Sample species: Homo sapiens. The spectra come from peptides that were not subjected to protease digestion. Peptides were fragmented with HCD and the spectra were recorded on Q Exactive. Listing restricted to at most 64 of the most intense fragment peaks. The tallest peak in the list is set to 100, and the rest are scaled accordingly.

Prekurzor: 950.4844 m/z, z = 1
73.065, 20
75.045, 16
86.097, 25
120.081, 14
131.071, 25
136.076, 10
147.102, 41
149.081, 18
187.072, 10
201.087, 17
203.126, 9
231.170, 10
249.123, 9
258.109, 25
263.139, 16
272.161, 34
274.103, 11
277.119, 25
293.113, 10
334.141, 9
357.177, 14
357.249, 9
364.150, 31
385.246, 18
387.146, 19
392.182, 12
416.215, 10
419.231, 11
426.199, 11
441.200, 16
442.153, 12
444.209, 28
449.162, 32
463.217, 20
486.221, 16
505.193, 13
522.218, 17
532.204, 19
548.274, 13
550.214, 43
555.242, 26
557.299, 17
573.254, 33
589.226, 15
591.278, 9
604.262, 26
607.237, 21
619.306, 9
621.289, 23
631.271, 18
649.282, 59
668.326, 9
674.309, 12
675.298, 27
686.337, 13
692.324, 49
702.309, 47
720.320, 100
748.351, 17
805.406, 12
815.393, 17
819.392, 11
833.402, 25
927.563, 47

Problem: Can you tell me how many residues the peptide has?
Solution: 9 amino acid residues.

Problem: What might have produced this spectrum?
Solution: FEGDTGLIV, probability 0.99

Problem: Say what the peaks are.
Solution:
- imm. L/I, 86.097
- imm. F, 120.081
- y2, 231.170
- a2, 249.123
- internal-TGL, 272.161
- internal-GDT, 274.103
- b2, 277.119
- b3, 334.141
- internal-TGLI, 385.246
- b4, 449.162
- a5, 522.218
- b5-H2O, 532.204
- b5, 550.214
- b6-H2O, 589.226
- b6, 607.237
- a7, 692.324
- b7-H2O, 702.309
- b7, 720.320
- a8, 805.406
- b8-H2O, 815.393
- b8, 833.402

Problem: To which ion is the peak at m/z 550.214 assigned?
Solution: m/z 550.214 is identified as b5, representing the first 5 residues (FEGDT), charge 1+.

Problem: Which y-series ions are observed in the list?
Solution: y2.